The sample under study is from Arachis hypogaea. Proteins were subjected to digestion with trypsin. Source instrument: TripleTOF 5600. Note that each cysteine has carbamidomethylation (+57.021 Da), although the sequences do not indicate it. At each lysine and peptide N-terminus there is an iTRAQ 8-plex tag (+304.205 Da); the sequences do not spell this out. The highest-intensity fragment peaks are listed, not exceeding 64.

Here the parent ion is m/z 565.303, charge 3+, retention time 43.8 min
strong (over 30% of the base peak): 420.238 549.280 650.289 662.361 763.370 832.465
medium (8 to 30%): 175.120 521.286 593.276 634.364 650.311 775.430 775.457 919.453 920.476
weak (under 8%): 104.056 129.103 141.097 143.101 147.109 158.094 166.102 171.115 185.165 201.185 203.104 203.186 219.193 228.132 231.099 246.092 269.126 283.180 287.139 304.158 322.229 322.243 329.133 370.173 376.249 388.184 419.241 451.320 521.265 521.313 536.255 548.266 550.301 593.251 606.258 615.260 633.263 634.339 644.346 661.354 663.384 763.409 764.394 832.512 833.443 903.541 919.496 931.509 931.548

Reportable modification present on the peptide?
No reportable modification.

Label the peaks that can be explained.
158.094 y1-NH3, 175.120 y1, 203.104 int. TE-CO, 228.132 int. IGG, 231.099 int. TE, 287.139 y2-NH3, 304.158 y2, 388.184 y3-NH3, 420.238 b1, 521.286 a2, 536.255 y4, 549.280 b2, 593.276 y5, 633.263 y6-NH3, 634.364 a3, 644.346 b3-H2O, 650.289 y6, 662.361 b3, 763.370 y7, 775.457 b4, 832.465 b5, 903.541 a6, 919.453 y9, 931.548 b6

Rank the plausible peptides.
DEILGVIGGMTER (confidence 0.99)

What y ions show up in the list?
y1, y2, y4, y5, y6, y7 and y9.